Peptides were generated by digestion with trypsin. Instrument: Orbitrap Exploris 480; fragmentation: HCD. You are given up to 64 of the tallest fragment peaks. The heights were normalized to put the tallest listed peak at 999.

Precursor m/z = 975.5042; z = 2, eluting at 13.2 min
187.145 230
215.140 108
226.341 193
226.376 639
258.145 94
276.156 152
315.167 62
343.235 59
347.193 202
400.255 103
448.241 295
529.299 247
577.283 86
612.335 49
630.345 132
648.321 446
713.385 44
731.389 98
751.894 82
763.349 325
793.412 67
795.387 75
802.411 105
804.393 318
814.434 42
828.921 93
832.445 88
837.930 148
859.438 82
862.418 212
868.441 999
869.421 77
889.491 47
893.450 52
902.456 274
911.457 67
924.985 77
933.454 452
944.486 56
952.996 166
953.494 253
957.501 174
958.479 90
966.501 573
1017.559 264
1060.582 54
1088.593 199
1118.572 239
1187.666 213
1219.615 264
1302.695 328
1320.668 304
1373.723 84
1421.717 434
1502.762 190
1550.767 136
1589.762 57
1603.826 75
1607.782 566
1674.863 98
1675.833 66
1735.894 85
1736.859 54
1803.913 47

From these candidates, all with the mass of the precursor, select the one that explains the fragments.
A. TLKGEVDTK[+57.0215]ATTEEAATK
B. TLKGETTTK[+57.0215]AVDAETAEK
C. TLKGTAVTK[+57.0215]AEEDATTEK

B, peptide TLKGETTTK[+57.0215]AVDAETAEK. Counting the matched b and y ions gives 15 for A, 37 for B and 14 for C.

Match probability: 0.90
Matched peaks:
187.145 → a2
215.140 → b2
258.145 → y2-H2O
276.156 → y2
315.167 → internal KGE
343.235 → b3
347.193 → y3
400.255 → b4
448.241 → y4
529.299 → b5
577.283 → y5
612.335 → b6-H2O
630.345 → b6
648.321 → y6
713.385 → b7-H2O
731.389 → b7
751.894 → b14(2+)
763.349 → y7
793.412 → b15-H2O(2+)
795.387 → y15-H2O(2+)
802.411 → b15(2+)
804.393 → y15(2+)
814.434 → b8-H2O
828.921 → b16-H2O(2+)
832.445 → b8
837.930 → b16(2+)
859.438 → y16-H2O(2+)
862.418 → y8
868.441 → y16(2+)
893.450 → b17-H2O(2+)
902.456 → b17(2+)
924.985 → y17(2+)
933.454 → y9
966.501 → precursor-H2O(2+)
1017.559 → b9
1088.593 → b10
1118.572 → y10
1187.666 → b11
1219.615 → y11
1302.695 → b12
1320.668 → y12
1373.723 → b13
1421.717 → y13
1502.762 → b14
1550.767 → y14
1589.762 → y15-H2O
1603.826 → b15
1607.782 → y15
1674.863 → b16
1803.913 → b17